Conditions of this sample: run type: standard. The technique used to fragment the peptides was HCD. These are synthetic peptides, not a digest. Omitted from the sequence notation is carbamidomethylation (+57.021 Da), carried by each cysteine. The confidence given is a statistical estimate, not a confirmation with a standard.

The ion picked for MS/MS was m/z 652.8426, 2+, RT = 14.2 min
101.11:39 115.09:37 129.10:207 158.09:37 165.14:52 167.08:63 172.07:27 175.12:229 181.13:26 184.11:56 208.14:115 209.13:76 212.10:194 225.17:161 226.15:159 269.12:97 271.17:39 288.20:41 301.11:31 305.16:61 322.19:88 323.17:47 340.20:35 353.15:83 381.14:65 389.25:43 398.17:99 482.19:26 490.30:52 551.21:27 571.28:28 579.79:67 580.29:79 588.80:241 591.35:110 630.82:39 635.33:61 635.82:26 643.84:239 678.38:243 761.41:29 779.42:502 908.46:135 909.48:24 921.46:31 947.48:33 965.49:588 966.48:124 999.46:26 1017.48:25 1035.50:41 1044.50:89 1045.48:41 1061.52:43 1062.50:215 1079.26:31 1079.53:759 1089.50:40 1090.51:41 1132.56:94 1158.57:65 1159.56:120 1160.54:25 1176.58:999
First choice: KPNGETSTTTIR
Confidence: very strong
Other candidates: none found
Modifications: none | Monoisotopic mass: 1303.6732 Da | Matched intensity: 79% | Cleavages seen: 11 of 11
Fragment ions: 101.11: a1 | 158.09: y1-17 | 172.07: int NG | 175.12: y1 | 184.11: int PN-28 | 208.14: b2-18 | 209.13: b2-17 | 212.10: int PN | 226.15: b2 | 269.12: int PNG | 271.17: y2-17 | 288.20: y2 | 301.11: int NGE | 322.19: b3-18 | 323.17: b3-17 | 340.20: b3 | 389.25: y3 | 398.17: int PNGE | 490.30: y4 | 579.79: y11-18^2 | 580.29: y11-17^2 | 588.80: y11^2 | 591.35: y5 | 643.84: p-18^2 | 678.38: y6 | 761.41: y7-18 | 779.42: y7 | 908.46: y8 | 947.48: y9-18 | 965.49: y9 | 1017.48: b10 | 1061.52: y10-18 | 1062.50: y10-17 | 1079.53: y10 | 1158.57: y11-18 | 1159.56: y11-17 | 1176.58: y11